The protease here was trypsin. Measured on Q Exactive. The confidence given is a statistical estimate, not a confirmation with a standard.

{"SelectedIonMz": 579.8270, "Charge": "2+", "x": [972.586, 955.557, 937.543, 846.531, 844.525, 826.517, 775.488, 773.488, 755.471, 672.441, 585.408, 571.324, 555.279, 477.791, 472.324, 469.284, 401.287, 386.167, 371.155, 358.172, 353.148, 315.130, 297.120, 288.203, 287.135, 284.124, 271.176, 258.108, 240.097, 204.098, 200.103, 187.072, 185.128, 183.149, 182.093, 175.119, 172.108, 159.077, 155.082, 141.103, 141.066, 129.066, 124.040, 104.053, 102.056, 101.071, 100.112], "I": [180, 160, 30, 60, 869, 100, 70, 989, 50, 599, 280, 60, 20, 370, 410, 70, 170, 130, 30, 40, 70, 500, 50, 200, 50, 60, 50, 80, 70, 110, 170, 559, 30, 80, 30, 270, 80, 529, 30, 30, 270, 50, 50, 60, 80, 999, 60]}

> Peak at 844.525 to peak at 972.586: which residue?
The interval measures 128.061 and matches glutamine (Q), residue mass 128.059.

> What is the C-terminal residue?
Arginine (R).

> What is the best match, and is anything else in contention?
GEQATSLAILR [99%]

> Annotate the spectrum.
Imm-Q: 101.07
Imm-E: 102.06
a2: 159.08
int(QA-CO): 172.11
y1: 175.12
int(LA): 185.13
b2: 187.07
int(QA): 200.10
int(EQ-H2O): 240.10
int(EQ): 258.11
y2-NH3: 271.18
a3: 287.14
y2: 288.20
b3-H2O: 297.12
b3: 315.13
a4: 358.17
b4: 386.17
y3: 401.29
y4: 472.32
y9-H2O++: 477.79
y5: 585.41
y6: 672.44
y7-H2O: 755.47
y7: 773.49
y8-H2O: 826.52
y8: 844.53
y9-NH3: 955.56
y9: 972.59

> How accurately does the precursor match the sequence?
With a calculated m/z of 579.8275, the error comes to -0.9 ppm.